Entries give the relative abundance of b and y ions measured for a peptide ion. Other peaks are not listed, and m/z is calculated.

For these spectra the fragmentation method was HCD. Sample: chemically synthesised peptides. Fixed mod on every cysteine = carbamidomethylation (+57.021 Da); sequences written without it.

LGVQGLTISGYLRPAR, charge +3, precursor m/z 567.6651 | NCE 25
652.378,100 [y12++]
716.407,64 [y13++]
567.325,33 [y10++]
794.452,24 [y15++]
568.345,18 [b6]
623.867,14 [y11++]
270.181,8 [b3]
398.240,8 [b4]
516.801,8 [y9++]
460.259,7 [y8++]
765.941,6 [y14++]
171.113,5 [b2]
416.743,2 [y7++]
455.261,2 [b5]

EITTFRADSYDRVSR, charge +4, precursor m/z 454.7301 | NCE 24
525.262,100 [y13+++]
491.580,61 [y12+++]
457.897,38 [y11+++]
441.725,12 [y7++]
408.874,7 [y10+++]
259.164,2 [y4++]
499.239,2 [y8++]
534.757,2 [y9++]
562.957,2 [y14+++]
243.134,1 [b2]

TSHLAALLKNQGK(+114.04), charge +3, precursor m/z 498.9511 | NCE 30
581.304,100 [b6]
694.388,85 [b7]
326.146,67 [b3]
261.156,48 [y1]
510.267,34 [b5]
439.230,32 [b4]
688.374,32 [y5]
807.472,27 [b8]
318.177,25 [y2]
189.087,24 [b2]
801.458,21 [y6]
617.849,17 [b12++]
589.338,14 [b11++]
525.309,11 [b10++]
560.279,11 [y4]
493.293,10 [y8++]
653.883,9 [y11++]
528.812,8 [y9++]
1056.616,7 [y9]
347.698,5 [b7++]
131.081,4 [y1++]
585.354,4 [y10++]
291.156,3 [b6++]
401.233,3 [y6++]
404.240,3 [b8++]
457.775,3 [y7++]
914.542,3 [y7]
935.567,3 [b9]

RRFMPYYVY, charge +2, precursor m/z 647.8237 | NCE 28
557.287,100 [b8++]
507.753,85 [b7++]
426.221,26 [b6++]
182.081,20 [y1]
1014.498,17 [b7]
281.150,12 [y2]
851.435,10 [b6]
704.329,8 [y5]
591.318,6 [b4]

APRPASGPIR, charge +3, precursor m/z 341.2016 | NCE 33
475.780,100 [y9++]
175.119,75 [y1]
697.399,72 [y7]
442.277,48 [y4]
385.256,47 [y3]
288.203,40 [y2]
529.309,34 [y5]
193.132,30 [y3++]
427.254,26 [y8++]
325.198,21 [b3]
493.288,21 [b5]
422.251,19 [b4]
600.346,12 [y6]
169.097,7 [b2]
211.629,7 [b4++]
349.203,6 [y7++]
637.342,6 [b7]
163.103,4 [b3++]
221.642,4 [y4++]
247.148,3 [b5++]
580.320,3 [b6]

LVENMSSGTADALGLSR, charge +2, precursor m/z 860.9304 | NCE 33
1134.575,100 [y12]
1047.543,60 [y11]
213.160,56 [b2]
616.378,56 [y6]
960.511,52 [y10]
432.257,38 [y4]
1265.615,26 [y13]
802.442,24 [y8]
731.405,21 [y7]
1379.658,21 [y14]
262.151,20 [y2]
903.489,17 [y9]
456.245,16 [b4]
1508.701,15 [y15]
587.286,14 [b5]
342.202,13 [b3]
545.341,13 [y5]
175.119,12 [y1]
375.235,5 [y3]
674.318,3 [b6]

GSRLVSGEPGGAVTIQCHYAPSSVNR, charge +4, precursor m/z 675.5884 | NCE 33
786.410,100 [b8]
659.347,50 [y6]
766.867,36 [y13++]
730.384,34 [y7]
638.648,26 [y18+++]
908.942,26 [y17++]
893.448,23 [y8]
816.402,19 [y14++]
657.368,16 [b7]
880.431,15 [y16++]
1030.506,13 [y9]
716.344,12 [y12++]
1190.537,11 [y10]
513.314,9 [b5]
957.468,9 [y18++]
1318.596,9 [y11]
1068.543,7 [b12]
595.772,6 [y10++]
600.346,6 [b6]
659.802,6 [y11++]
881.442,6 [y25+++]
175.119,5 [y1]
499.257,5 [b11++]
330.177,4 [y6++]
515.757,4 [y9++]
534.775,4 [b12++]
562.294,4 [y5]
851.920,4 [y15++]
997.506,4 [b11]
301.162,3 [b3]
329.188,3 [b7++]
470.746,3 [b10++]
852.431,3 [y24+++]
940.485,3 [b10]
1069.526,3 [b21++]
1532.727,3 [y13]
145.061,2 [b2]
257.161,2 [b5++]
289.162,2 [y2]
414.246,2 [b4]
475.262,2 [y4]
1431.680,2 [y12]
388.230,1 [y3]
393.709,1 [b8++]
634.833,1 [b14++]
713.353,1 [b21+++]

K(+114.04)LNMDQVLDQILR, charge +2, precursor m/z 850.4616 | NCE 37
1344.694,100 [y11]
529.346,80 [y4]
984.584,57 [y8]
1099.611,56 [y9]
1230.651,47 [y10]
757.457,46 [y6]
856.525,35 [y7]
1457.778,31 [y12]
644.373,25 [y5]
175.119,24 [y1]
470.272,17 [b3]
356.229,16 [b2]
288.203,12 [y2]
401.287,10 [y3]
601.313,5 [b4]
716.340,5 [b5]
943.467,3 [b7]
844.398,1 [b6]
1299.636,1 [b10]

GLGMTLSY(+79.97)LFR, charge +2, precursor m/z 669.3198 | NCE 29
979.465,100 [y7]
765.333,75 [y5]
878.417,69 [y6]
1167.527,37 [y9]
228.134,36 [b3]
678.301,13 [y4]
171.113,12 [b2]
490.236,11 [y7++]
1110.505,10 [y8]
175.119,8 [y1]
322.187,4 [y2]
435.271,4 [y3]
439.712,4 [y6++]
460.222,2 [b5]

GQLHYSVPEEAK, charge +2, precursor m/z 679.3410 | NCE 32
573.288,100 [y5]
922.452,59 [y8]
530.259,57 [y9++]
186.087,47 [b2]
218.150,42 [y2]
759.388,40 [y7]
785.394,34 [b7]
436.230,30 [b4]
147.113,25 [y1]
1059.510,23 [y9]
599.294,22 [b5]
347.193,14 [y3]
686.326,14 [b6]
586.801,13 [y10++]
672.356,11 [y6]
1011.489,9 [b9]
1140.532,9 [b10]
299.171,7 [b3]
1172.595,6 [y10]
476.235,5 [y4]
1211.569,4 [b11]
441.727,2 [b8++]

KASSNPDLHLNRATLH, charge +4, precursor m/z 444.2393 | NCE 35
156.077,100 [y1]
481.270,43 [y8++]
643.852,35 [y11++]
412.741,32 [y7++]
537.812,29 [y9++]
429.570,28 [y11+++]
321.182,25 [y8+++]
824.474,21 [y7]
488.246,18 [b5]
595.325,16 [y10++]
358.877,13 [y9+++]
711.390,13 [y6]
700.326,12 [b7]
356.198,11 [y6++]
269.161,10 [y2]
374.203,7 [b4]
961.533,6 [y8]
744.389,5 [y13++]
200.139,3 [b2]
287.171,3 [b3]
700.873,3 [y12++]
370.208,2 [y3]
441.246,2 [y4]
496.595,2 [y13+++]
597.347,2 [y5]
787.905,2 [y14++]
813.410,2 [b8]
467.585,1 [y12+++]
502.599,1 [b14+++]
1074.617,1 [y9]

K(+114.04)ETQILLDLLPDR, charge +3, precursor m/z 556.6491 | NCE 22
387.199,100 [y3]
728.394,77 [y6]
714.378,70 [b5]
500.283,53 [y4]
827.462,49 [b6]
841.478,49 [y7]
414.235,43 [b6++]
528.290,43 [b8++]
584.832,32 [b9++]
613.367,30 [y5]
1055.573,27 [b8]
601.294,17 [b4]
470.777,15 [b7++]
421.243,11 [y7++]
1168.657,11 [b9]
357.693,10 [b5++]
641.374,8 [b10++]
175.119,5 [y1]
940.546,5 [b7]
477.785,4 [y8++]
954.562,4 [y8]
194.103,3 [y3++]
250.645,3 [y4++]
372.188,3 [b2]
301.151,2 [b4++]
307.187,2 [y5++]
364.701,2 [y6++]
747.414,2 [b12++]

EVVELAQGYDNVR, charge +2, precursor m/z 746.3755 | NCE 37
229.118,100 [b2]
922.438,56 [y8]
723.342,44 [y6]
388.230,42 [y3]
1035.522,27 [y9]
851.401,24 [y7]
175.119,20 [y1]
1164.564,20 [y10]
328.187,18 [b3]
457.229,11 [b4]
503.257,9 [y4]
1263.633,9 [y11]
666.321,7 [y5]
274.187,6 [y2]
570.313,2 [b5]